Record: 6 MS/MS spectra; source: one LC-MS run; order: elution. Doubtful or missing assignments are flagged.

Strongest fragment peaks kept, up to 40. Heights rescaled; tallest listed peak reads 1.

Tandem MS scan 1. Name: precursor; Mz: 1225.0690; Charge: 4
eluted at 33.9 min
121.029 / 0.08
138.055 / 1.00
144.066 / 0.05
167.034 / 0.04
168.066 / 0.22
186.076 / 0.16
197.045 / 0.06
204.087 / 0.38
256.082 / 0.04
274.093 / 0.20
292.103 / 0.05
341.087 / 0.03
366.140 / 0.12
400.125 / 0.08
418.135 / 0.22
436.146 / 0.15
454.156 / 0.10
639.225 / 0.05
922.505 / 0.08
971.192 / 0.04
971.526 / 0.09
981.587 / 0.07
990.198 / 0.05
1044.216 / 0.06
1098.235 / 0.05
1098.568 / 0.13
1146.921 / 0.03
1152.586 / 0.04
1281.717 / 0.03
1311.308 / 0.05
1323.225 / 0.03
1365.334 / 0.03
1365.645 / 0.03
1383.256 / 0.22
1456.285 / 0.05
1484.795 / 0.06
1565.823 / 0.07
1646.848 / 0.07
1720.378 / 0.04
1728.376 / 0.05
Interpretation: unassigned

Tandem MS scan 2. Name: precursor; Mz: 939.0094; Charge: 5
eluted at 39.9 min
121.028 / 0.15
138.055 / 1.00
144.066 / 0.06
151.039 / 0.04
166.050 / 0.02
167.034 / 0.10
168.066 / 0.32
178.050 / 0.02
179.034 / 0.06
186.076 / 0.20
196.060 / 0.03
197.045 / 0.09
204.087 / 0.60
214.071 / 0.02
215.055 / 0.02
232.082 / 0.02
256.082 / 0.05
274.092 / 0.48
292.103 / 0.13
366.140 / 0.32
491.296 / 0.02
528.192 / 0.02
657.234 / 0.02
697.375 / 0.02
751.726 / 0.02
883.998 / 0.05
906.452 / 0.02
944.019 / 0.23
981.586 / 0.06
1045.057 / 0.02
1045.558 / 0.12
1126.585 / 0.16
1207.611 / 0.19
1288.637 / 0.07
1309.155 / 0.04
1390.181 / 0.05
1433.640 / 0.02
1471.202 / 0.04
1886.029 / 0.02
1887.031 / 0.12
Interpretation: unassigned

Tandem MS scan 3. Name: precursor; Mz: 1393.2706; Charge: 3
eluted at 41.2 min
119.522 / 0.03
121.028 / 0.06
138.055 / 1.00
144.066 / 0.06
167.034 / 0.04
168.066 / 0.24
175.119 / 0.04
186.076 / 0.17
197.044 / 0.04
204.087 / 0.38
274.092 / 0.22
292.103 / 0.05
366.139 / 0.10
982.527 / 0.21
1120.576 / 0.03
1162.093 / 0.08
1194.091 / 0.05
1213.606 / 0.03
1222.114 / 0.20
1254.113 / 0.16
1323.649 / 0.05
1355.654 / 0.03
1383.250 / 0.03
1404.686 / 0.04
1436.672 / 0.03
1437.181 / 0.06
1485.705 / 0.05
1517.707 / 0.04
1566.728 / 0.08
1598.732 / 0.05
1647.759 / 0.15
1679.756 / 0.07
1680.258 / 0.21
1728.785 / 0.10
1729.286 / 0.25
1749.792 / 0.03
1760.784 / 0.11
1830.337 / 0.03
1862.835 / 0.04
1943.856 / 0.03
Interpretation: unassigned

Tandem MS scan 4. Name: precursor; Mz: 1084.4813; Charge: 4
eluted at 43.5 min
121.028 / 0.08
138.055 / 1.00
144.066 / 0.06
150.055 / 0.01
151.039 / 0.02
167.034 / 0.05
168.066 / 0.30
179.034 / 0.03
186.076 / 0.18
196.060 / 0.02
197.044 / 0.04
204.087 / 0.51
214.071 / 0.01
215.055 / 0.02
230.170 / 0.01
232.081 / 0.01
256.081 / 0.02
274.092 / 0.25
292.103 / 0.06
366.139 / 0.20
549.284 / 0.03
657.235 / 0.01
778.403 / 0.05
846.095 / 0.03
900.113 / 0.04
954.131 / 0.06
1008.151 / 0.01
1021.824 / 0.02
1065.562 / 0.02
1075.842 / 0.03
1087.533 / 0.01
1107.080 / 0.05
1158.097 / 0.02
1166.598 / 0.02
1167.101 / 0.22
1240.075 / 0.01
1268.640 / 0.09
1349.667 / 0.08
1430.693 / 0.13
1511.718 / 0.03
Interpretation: none found

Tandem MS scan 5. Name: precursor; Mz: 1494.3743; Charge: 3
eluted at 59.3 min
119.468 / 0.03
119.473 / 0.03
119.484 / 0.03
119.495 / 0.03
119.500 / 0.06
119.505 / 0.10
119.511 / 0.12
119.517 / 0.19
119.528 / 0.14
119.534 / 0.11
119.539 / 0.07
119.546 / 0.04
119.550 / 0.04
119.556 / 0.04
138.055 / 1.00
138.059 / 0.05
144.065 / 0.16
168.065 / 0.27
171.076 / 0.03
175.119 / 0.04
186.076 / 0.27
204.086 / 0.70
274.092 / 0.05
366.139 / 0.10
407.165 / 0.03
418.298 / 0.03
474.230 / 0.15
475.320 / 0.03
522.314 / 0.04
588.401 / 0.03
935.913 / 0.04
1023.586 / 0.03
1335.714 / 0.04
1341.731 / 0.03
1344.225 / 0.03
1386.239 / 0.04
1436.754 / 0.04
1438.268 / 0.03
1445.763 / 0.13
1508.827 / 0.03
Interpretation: [TMTpro]-LGLSFNSISAVDN[Glycan:HexNAc5Hex3NeuAc1]GSLANTPHLR selected as M+1
ID confidence: fairly high
Other candidates: -
Chemical formula: C180[13C]7H304N38[15N]2O85; Explained intensity: 66%; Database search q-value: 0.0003; Order not shown by the fragments: S4-S7, I8-D12, N13-T19, P20-L22
Fragment assignments:
119.468 / 0.03 "n/a"
119.473 / 0.03 "n/a"
119.484 / 0.03 "n/a"
119.495 / 0.03 "n/a"
119.500 / 0.06 "n/a"
119.505 / 0.10 "n/a"
119.511 / 0.12 "n/a"
119.517 / 0.19 "n/a"
119.528 / 0.14 "n/a"
119.534 / 0.11 "n/a"
119.539 / 0.07 "n/a"
119.546 / 0.04 "n/a"
119.550 / 0.04 "n/a"
119.556 / 0.04 "n/a"
138.055 / 1.00 "oxonium HexNAc fragment"
138.059 / 0.05 "n/a"
144.065 / 0.16 "oxonium HexNAc fragment"
168.065 / 0.27 "oxonium HexNAc-2H2O"
171.076 / 0.03 "n/a"
175.119 / 0.04 "y1"
186.076 / 0.27 "oxonium HexNAc-H2O"
204.086 / 0.70 "oxonium HexNAc"
274.092 / 0.05 "oxonium NeuAc-H2O"
366.139 / 0.10 "oxonium HexHexNAc"
407.165 / 0.03 "n/a"
418.298 / 0.03 "b1"
474.230 / 0.15 "n/a"
475.320 / 0.03 "b2"
522.314 / 0.04 "y4"
588.401 / 0.03 "b3"
935.913 / 0.04 "n/a"
1023.586 / 0.03 "b7"
1335.714 / 0.04 "n/a"
1341.731 / 0.03 "n/a"
1344.225 / 0.03 "Y0++"
1386.239 / 0.04 "n/a"
1436.754 / 0.04 "n/a"
1438.268 / 0.03 "n/a"
1445.763 / 0.13 "Y1++"
1508.827 / 0.03 "b12"

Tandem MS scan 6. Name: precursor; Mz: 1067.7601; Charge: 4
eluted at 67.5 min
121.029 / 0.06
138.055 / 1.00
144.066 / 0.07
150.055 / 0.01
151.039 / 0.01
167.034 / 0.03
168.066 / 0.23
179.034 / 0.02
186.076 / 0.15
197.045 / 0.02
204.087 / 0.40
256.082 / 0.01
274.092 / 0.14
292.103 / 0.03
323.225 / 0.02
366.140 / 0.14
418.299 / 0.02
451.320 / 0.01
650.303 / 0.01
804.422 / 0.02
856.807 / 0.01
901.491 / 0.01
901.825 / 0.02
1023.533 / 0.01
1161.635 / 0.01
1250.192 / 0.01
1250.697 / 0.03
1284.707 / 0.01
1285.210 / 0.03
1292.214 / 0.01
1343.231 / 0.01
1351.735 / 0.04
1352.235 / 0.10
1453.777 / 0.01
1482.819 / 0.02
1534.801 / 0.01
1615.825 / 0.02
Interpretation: unknown

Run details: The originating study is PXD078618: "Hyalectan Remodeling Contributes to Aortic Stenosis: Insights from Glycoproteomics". This one is from Homo sapiens. Guanidine HCl extracts of valve leaflets; reduction, alkylation, trypsin/LysC digestion, C18 cleanup, TMTpro 16plex labelling, HILIC-Z glycopeptide enrichment into 16 fractions; nanoLC C18 on Orbitrap Ascend with HCD-alt-EThcD. Sample details: material: aortic valve leaflet; extract: guanidine HCl extract, glycopeptide enriched (HILIC-Z); multiplexed groups: control valve, noncalcified and calcified regions of diseased valve, pooled reference. Protein cleavage by trypsin. The instrument was Orbitrap Ascend, and the fragmentation method was HCD.